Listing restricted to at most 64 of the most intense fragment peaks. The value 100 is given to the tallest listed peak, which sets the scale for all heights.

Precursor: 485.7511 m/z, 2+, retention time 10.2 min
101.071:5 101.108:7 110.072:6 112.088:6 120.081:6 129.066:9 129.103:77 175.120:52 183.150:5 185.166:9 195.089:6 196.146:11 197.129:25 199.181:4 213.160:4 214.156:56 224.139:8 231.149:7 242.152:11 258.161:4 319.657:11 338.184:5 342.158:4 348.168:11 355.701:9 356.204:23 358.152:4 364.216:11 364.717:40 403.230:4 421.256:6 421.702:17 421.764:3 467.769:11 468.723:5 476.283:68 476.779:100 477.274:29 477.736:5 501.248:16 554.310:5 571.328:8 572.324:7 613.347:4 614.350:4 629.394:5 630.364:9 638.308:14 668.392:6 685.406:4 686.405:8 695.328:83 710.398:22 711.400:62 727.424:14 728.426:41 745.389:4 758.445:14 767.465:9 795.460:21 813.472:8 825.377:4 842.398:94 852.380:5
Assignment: KFGHYYR
Estimated probability: 0.99
Precursor error: +5.7 ppm | From protein: Quinate 5-dehydrogenase (SAMN02745219_02477, A0A1M6J0P5) | Order not fixed by the main ion series: none
Interpreted peaks: a1+ (101.108), imm(H) (110.072), imm(R-NH3) (112.088), imm(F) (120.081), y1+ (175.120), b2-H2O+ (258.161), y4++ (319.657), y2+ (338.184), FGH internal (342.158), y5++ (348.168), GHY internal (358.152), y6++ (421.702), y3+ (501.248), y4+ (638.308), y5+ (695.328), y6-NH3+ (825.377), y6+ (842.398)

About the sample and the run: Taxon: Desulfofundulus sp. TPOSR. Sample conditions: strain: TPOSR (DSM 110707); genome: GCF_011393055.1; material: cells; treatment: lactate (20 mM) as electron donor; time: mid-exponential phase. Protease: trypsin. Fragmentation was carried out by HCD, with Orbitrap Exploris 480 as the instrument.